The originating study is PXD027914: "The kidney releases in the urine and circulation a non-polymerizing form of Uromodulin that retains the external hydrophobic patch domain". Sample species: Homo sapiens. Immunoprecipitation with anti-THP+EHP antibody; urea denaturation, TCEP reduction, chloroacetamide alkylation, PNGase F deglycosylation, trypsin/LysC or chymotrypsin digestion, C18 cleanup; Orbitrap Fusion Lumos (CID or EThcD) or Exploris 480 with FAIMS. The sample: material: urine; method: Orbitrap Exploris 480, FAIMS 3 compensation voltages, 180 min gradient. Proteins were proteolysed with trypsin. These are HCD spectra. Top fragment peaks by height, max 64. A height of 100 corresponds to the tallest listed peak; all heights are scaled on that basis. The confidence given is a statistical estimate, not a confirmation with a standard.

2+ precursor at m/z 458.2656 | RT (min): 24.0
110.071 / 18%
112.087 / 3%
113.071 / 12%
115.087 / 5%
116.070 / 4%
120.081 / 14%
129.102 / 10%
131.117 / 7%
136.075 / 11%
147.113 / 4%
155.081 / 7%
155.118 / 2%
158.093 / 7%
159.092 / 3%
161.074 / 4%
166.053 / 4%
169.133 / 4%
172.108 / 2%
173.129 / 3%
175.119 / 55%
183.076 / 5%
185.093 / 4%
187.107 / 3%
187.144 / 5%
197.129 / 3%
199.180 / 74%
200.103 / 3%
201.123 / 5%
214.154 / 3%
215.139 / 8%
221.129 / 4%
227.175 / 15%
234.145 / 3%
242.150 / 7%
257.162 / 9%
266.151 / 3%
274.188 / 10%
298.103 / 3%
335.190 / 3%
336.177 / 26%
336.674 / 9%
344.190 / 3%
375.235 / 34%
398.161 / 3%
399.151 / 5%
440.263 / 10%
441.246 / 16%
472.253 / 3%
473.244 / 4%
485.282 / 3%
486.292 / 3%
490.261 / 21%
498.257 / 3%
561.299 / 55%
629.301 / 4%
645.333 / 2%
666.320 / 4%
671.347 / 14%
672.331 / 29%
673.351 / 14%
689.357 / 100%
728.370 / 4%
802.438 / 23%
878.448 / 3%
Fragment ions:
imm(R-17) 112.087
y1-17 158.093
internal QA-28 172.108
internal TV-28 173.129
y1 175.119
a2 199.180
internal QA 200.103
internal TV 201.123
internal LQ-28 214.154
b2 227.175
internal LQ 242.150
y2-17 257.162
y2 274.188
y6-18^2+ 336.177
y3 375.235
y4-18 472.253
y4 490.261
y5 561.299
y6-18 671.347
y6-17 672.331
y6 689.357
y7 802.438
Proposed peptide: LLQADTVR (confidence 99%)
Modified residues: none | Calculated monoisotopic mass: 914.5185 Da | Mass error: -2.1 ppm | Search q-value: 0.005 | Protein match: Sulfhydryl oxidase 1 (QSOX1, O00391) | Residues: 44-51 | Neutral mass: 914.517 Da | Order taken from the database: none